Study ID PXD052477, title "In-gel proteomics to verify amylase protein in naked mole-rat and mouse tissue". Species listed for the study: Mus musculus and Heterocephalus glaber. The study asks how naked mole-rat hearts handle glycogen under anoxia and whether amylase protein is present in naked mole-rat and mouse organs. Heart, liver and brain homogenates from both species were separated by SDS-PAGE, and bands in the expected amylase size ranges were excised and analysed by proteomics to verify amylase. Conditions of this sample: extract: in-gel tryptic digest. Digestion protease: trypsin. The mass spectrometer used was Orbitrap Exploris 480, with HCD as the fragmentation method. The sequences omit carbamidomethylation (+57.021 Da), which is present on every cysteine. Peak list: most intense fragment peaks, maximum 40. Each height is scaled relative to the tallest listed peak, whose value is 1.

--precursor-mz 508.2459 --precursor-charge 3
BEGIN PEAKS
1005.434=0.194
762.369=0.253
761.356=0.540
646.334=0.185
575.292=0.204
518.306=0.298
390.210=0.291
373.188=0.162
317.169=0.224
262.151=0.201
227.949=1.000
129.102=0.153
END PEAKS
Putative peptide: ARFEAADEDKQSR 99%
Formula: C62H99N21O24; Calculated monoisotopic mass: 1521.7172 Da; Precursor error: -0.9 ppm; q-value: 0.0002; Protein: Transmembrane protein 134 isoform X1 (Tmem134, A0AAX6TF52); Protein positions: 42-54; Protein's organism: Heterocephalus glaber; Stretches of unproven order: A1-A5, S12-R13
Assignments: 262.151: y2 | 317.169: y5(2+) | 373.188: y3-NH3 | 390.210: y3 | 518.306: y4 | 575.292: b5 | 646.334: b6 | 761.356: b7 | 762.369: y6 | 1005.434: b9